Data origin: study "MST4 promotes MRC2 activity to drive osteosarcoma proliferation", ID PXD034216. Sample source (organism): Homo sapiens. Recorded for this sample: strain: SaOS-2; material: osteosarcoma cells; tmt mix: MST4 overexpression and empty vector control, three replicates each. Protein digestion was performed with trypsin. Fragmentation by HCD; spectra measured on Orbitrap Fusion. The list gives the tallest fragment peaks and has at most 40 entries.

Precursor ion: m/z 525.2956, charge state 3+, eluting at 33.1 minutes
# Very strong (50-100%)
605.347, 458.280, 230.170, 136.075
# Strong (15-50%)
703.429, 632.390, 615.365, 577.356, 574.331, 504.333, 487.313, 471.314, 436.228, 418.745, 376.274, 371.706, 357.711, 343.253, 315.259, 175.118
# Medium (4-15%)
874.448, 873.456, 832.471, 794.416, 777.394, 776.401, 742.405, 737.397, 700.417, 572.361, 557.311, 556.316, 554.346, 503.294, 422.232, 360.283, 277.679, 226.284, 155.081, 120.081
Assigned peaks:
mz,ion
376.27,y1 +K[TMT6plex]
504.33,y2 +Q
632.39,y3 +Q
703.43,y4 +A
832.47,y5 +E
343.25,b1 +[TMT6plex]-L
458.28,b2 +D
605.35,b3 +F
742.41,b4 +H
371.71,b4^2+
436.23,b5^2+ +E
615.37,y3-NH3
315.26,a1
577.36,a3
120.08,imm. F
230.17,cleaved tag
First choice: [TMT6plex]-LDFHEAQQK[TMT6plex] - 0.99
PTMs: a TMT 6/10/11-plex tag on the N-terminus and a TMT 6/10/11-plex tag on K9
Molecular formula: C65[13C]8H114N16[15N]2O20
Theoretical neutral mass: 1572.8666 Da
Intensity explained: 59%
Backbone bonds with an ion: 8 of 8
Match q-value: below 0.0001
Protein's organism: Homo sapiens
Neutral mass: 1572.865 Da